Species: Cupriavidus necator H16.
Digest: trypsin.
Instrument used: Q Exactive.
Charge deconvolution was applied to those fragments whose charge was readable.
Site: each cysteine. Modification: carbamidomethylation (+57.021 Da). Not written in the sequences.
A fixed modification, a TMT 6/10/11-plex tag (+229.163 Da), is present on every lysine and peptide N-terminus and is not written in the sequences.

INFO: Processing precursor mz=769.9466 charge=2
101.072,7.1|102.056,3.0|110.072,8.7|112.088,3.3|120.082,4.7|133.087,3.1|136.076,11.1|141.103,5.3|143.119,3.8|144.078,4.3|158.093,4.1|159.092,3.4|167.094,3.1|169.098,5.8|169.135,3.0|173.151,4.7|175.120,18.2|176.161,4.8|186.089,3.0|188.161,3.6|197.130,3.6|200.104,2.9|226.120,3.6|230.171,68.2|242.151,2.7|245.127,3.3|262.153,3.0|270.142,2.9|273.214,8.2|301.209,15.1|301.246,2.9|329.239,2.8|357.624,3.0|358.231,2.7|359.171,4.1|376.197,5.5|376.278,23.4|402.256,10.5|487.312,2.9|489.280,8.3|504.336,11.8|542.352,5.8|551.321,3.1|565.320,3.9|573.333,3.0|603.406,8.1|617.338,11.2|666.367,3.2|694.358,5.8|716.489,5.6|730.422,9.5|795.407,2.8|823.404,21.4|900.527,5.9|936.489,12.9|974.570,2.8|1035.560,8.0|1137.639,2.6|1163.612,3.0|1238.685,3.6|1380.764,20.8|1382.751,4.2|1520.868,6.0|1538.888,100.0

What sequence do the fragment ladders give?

The precursor at m/z 769.9466, charge 2+, has a neutral mass of 1537.879 Da.

y ions: C-terminus first, starting mass water plus a proton (19.018):
y1 376.278: +357.260 = K(+229.16)
y2 504.336: +128.058 = Q
y3 603.406: +99.070 = V
y4 716.489: +113.083 = L/I
y6 974.570: +258.081 = perhaps E + E
y7 1137.639: +163.069 = Y
y8 1238.685: +101.046 = T
From the last y ion to the intact peptide (MH+): 300.20 = A with the terminal +229.16

b ladder, starting at 1.007 for a proton, read from the N-terminus:
b1 301.209: +300.202 = A with the terminal +229.16
b2 402.256: +101.047 = T
b3 565.320: +163.064 = Y
b4 694.358: +129.038 = perhaps E
b5 823.404: +129.046 = E
b6 936.489: +113.085 = L/I
b7 1035.560: +99.071 = V
b8 1163.612: +128.052 = Q
Gap between the last b ion and the whole peptide (MH+, less water): 357.26 = K(+229.16)

The steps fix ATY{129.038}ELVQK, where a mass stands for residues that they leave open. L is written for L/I.

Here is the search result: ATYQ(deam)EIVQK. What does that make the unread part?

Gap 129.038 -> Q(deam) (129.043)
Peptide mass: 1537.876 Da (calculated).

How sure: 99%
Peak labels:
101.072  Q immonium
102.056  E immonium
136.076  Y immonium
230.171  cleaved tag
273.214  a1
301.209  b1
376.278  y1
402.256  b2
487.312  y2-17
504.336  y2
565.320  b3
603.406  y3
666.367  a4
694.358  b4
716.489  y4
795.407  a5
823.404  b5
936.489  b6
974.570  y6
1035.560  b7
1137.639  y7
1163.612  b8
1238.685  y8
1538.888  precursor